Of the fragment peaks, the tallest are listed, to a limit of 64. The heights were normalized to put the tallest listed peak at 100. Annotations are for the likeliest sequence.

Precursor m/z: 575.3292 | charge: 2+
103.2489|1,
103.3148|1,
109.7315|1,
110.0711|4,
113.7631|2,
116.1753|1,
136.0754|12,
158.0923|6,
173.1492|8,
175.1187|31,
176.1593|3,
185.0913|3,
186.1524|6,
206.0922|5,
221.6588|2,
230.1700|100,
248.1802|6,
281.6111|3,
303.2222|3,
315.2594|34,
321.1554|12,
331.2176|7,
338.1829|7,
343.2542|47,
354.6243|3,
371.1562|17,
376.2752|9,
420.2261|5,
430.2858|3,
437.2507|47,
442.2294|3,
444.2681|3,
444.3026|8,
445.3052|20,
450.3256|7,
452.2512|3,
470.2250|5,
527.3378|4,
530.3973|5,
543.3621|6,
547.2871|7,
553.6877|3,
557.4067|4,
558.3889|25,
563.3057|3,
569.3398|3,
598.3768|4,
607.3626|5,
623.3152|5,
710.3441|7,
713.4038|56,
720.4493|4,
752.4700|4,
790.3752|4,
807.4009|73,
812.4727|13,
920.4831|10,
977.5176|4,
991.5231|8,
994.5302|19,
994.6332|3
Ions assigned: 175.1187: y1 +R; 338.1829: y2 +Y; 437.2507: y3 +V; 623.3152: y5 +AD; 710.3441: y6 +S; 807.4009: y7 +P; 343.2542: b1 +[+229.1629]-L; 527.3378: b3 +PS; 598.3768: b4 +A; 713.4038: b5 +D; 812.4727: b6 +V; 158.0923: y1-NH3; 321.1554: y2-NH3; 420.2261: y3-NH3; 790.3752: y7-NH3; 315.2594: a1; 185.0913: internal-PS; 371.1562: internal-PSAD; 470.2250: internal-PSADV; 136.0754: imm Y; 230.1700: intact tag
First choice: [+229.1629]-LPSADVYR
Confidence in the match: secure
Mods: a TMT 6/10/11-plex tag on the N-terminus
Chemical formula: C49[13C]4H85N12[15N]O15
Mass error: +4.0 ppm
Explained intensity: 69%
Bonds covered: 7 of 7
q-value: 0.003
Measured neutral mass: 1148.644 Da
Residues whose order the peaks leave open: none

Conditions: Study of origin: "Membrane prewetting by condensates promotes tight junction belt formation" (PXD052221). The sample was obtained from Canis lupus familiaris. Conditions of this sample: strain: MDCK-II. The digest was prepared with trypsin. Instrument = Orbitrap Fusion Lumos.